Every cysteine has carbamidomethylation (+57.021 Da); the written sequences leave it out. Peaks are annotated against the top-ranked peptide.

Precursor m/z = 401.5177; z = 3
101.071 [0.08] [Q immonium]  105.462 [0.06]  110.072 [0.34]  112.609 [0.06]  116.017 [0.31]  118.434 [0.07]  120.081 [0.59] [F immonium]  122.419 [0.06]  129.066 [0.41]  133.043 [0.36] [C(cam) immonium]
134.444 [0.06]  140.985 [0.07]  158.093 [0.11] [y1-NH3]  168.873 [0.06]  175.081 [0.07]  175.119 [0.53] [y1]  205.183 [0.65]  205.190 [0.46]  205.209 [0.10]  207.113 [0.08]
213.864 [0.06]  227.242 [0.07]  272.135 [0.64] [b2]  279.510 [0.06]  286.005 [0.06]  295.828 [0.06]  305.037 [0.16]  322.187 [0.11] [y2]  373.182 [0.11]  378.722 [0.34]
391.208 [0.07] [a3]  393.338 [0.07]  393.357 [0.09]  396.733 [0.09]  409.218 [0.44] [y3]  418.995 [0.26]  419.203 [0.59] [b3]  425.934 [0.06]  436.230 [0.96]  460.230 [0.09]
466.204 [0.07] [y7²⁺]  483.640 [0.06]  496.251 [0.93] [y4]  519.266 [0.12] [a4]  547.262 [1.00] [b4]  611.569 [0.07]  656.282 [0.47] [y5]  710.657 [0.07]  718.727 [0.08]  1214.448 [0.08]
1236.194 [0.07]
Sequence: RDFQCSSFR (high, 99%)
Modified residues: only the fixed ones; Molecular formula: C50H75N17O16S; Intensity explained: 51%; Bonds covered: 7 of 8; Protein match: Zinc finger protein 566 (ZNF566, Q969W8); Position in protein: 111-119; Taxon: Homo sapiens; Order not shown by the fragments: R1-D2

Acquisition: The origin of the sample is Homo sapiens. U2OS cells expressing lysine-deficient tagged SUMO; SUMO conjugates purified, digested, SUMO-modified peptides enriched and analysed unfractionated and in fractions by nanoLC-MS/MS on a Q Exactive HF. The peptides come from proteins digested with trypsin. Fragmentation used: HCD.